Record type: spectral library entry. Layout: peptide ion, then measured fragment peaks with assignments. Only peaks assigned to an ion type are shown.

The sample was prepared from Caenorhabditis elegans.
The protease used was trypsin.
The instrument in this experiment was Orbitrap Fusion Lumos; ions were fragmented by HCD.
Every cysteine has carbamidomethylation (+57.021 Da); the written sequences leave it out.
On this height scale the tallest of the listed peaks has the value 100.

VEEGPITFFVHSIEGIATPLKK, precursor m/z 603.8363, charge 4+
120.081|16 (Imm-F)
201.124|91 (a2)
229.119|63 (b2)
339.242|21 (int(PLK))
485.349|47 (y4)
586.396|18 (y5)
647.382|28 (y12^2)
657.437|29 (y6)
770.458|28 (y14^2)
827.539|29 (y8)
843.992|33 (y15^2)
885.505|23 (y16-H2O^2)
894.511|100 (y16^2)
951.055|11 (y17^2)
956.578|25 (y9)
1069.640|12 (y10)
1156.706|27 (y11)
1293.745|12 (y12)
P(correct): 99%

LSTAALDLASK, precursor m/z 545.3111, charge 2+
129.102|7 (y1-H2O)
145.097|10 (int(TA-CO))
155.082|11 (int(TA-H2O))
173.092|13 (int(TA))
173.129|28 (a2)
183.114|7 (b2-H2O)
201.124|27 (b2)
234.145|16 (y2)
242.114|4 (int(STA-H2O))
260.123|5 (int(STA))
300.157|8 (int(ALD))
305.182|18 (y3)
331.162|7 (int(STAA))
355.199|7 (b4-H2O)
371.193|6 (int(AALD))
394.729|5 (y8^2)
413.240|5 (int(ALDL))
418.266|18 (y4)
436.250|38 (y9-H2O^2)
533.295|26 (y5)
646.379|55 (y6)
717.417|100 (y7)
788.452|73 (y8)
889.502|70 (y9)
958.513|6 (y10-H2O)
976.533|55 (y10)
P(correct): 99%

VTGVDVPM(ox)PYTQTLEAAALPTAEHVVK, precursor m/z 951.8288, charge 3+
173.128|6 (y3^2)
201.124|8 (b2)
240.135|11 (b3-H2O)
245.096|21 (int(PM(ox)))
258.146|6 (b3)
272.125|13 (int(GVD))
314.173|5 (int(VDV))
371.195|4 (int(GVDV))
373.174|20 (int(TGVD))
440.750|9 (y8^2)
444.247|8 (a5)
454.232|20 (b5-H2O)
472.241|32 (b5)
482.311|13 (y4)
490.231|7 (int(PYTQ))
536.249|12 (int(PTAEH))
543.313|7 (a6)
553.300|7 (b6-H2O)
571.311|21 (b6)
606.263|5 (int(PM(ox)PYT))
611.355|4 (y5)
635.317|25 (int(PTAEHV))
682.389|5 (y6)
704.365|4 (int(PYTQTL))
783.435|5 (y7)
815.396|11 (b8)
862.473|8 (y8-H2O)
880.491|100 (y8)
993.574|25 (y9)
1020.038|9 (y19^2)
1064.611|26 (y10)
1110.088|6 (y21-CH4SO^2)
1135.648|24 (y11)
1142.090|13 (y21^2)
1206.688|19 (y12)
1335.725|14 (y13)
1448.804|8 (y14)
1549.859|9 (y15)
P(correct): 98%

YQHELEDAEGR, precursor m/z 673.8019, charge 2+
110.071|10 (Imm-H)
136.076|15 (Imm-Y)
175.119|3 (y1)
232.141|15 (y2)
239.113|6 (int(HE-CO))
249.099|7 (int(HE-H2O))
266.126|3 (int(QH))
267.110|18 (int(HE))
275.104|6 (b2-NH3)
292.130|11 (b2)
362.183|3 (int(HEL-H2O))
380.194|2 (int(HEL))
411.180|6 (b3-H2O)
429.190|19 (b3)
432.222|25 (y4)
528.244|100 (y9^2)
547.249|13 (y5)
558.234|13 (b4)
583.269|14 (y10-H2O^2)
583.764|14 (y10-NH3^2)
592.274|3 (y10^2)
658.285|3 (y6-H2O)
664.796|3 (precursor-H2O^2)
671.322|4 (b5)
676.293|25 (y6)
789.376|62 (y7)
900.410|10 (y8-H2O)
901.401|3 (y8-NH3)
918.420|60 (y8)
1055.479|71 (y9)
P(correct): 99%

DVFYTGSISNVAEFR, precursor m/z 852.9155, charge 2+
120.081|21 (Imm-F)
136.076|8 (Imm-Y)
175.120|12 (y1)
187.108|15 (a2)
215.104|29 (b2)
322.189|20 (y2)
362.173|31 (b3)
522.266|7 (y4)
735.379|11 (y6)
822.414|54 (y7)
935.497|24 (y8)
1022.534|28 (y9)
1062.533|7 (y10-NH3)
1079.550|76 (y10)
1180.600|100 (y11)
1343.668|32 (y12)
1472.712|7 (y13-H2O)
1490.737|11 (y13)
P(correct): 99%

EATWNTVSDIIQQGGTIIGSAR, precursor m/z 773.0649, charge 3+
159.092|7 (Imm-W)
175.119|7 (y1)
201.124|6 (int(TV))
216.100|4 (int(NT))
242.151|9 (int(IQ))
257.126|6 (int(QQ))
284.126|5 (b3-H2O)
288.136|4 (int(TW))
302.137|7 (b3)
316.153|7 (int(SDI))
333.188|4 (y3)
390.212|41 (y4)
402.181|5 (int(TWN))
470.203|5 (b4-H2O)
471.265|7 (y10-H2O^2)
503.297|38 (y5)
535.295|19 (y11-H2O^2)
616.382|18 (y6)
685.299|11 (b6-H2O)
703.311|6 (b6)
717.429|13 (y7)
784.369|12 (b7-H2O)
802.372|7 (b7)
813.464|9 (y9-H2O)
831.473|100 (y9)
941.520|9 (y10-H2O)
942.511|13 (y10-NH3)
959.531|58 (y10)
986.423|8 (b9-H2O)
1004.437|19 (b9)
1069.584|7 (y11-H2O)
1070.569|24 (y11-NH3)
1087.590|38 (y11)
1099.518|8 (b10-H2O)
1117.516|9 (b10)
1200.674|11 (y12)
1212.596|4 (b11-H2O)
P(correct): 99%